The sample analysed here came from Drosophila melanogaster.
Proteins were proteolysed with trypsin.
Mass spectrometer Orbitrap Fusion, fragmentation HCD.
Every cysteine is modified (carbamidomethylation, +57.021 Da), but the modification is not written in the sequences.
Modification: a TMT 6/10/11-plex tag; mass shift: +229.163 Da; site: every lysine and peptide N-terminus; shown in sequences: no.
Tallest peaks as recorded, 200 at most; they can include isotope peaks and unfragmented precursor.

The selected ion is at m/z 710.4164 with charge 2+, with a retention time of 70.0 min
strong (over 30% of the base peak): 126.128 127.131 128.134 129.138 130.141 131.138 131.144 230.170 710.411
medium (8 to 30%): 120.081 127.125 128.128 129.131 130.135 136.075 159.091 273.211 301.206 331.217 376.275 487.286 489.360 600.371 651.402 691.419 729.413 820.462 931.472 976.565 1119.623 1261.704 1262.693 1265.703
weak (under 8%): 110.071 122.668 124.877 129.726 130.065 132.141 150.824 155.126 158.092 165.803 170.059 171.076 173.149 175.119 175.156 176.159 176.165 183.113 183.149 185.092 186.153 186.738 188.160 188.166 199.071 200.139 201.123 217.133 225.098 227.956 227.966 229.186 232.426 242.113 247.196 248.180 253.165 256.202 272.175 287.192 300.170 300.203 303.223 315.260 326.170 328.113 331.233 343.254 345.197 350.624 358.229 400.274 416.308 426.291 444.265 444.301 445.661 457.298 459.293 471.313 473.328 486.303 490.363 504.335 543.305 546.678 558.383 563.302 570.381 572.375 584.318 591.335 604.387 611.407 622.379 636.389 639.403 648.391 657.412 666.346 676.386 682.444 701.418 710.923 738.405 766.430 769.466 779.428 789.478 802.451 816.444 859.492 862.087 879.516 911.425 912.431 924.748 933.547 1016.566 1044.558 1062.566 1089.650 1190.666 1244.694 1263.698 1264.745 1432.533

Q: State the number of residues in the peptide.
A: Number of residues: 8.

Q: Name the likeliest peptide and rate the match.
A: AWIESDLK - 0.99

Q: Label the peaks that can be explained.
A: reporter ion 130.141, reporter ion 129.138, reporter ion 127.131, cleaved tag 230.170, reporter ion 131.144, reporter ion 126.128, reporter ion 128.134, parent++ 710.411, reporter ion 131.138, reporter ion 129.131, y(2) 489.360, b(2) 487.286, reporter ion 128.128, b(6) 931.472, y(1) 376.275, b(1) 301.206, reporter ion 130.135, reporter ion 127.125, a(1) 273.211, b(4) 729.413, y(5) 820.462, b(3) 600.371, y(4) 691.419, y(7) 1119.623, imm. W 159.091, a(2) 459.293, y(6) 933.547, y(3) 604.387, a(3) 572.375, a(4) 701.418, b(5) 816.444, b(7) 1044.558, y(5)-H2O 802.451, y(2) iso1 490.363, reporter ion iso1 132.141, a(7) 1016.566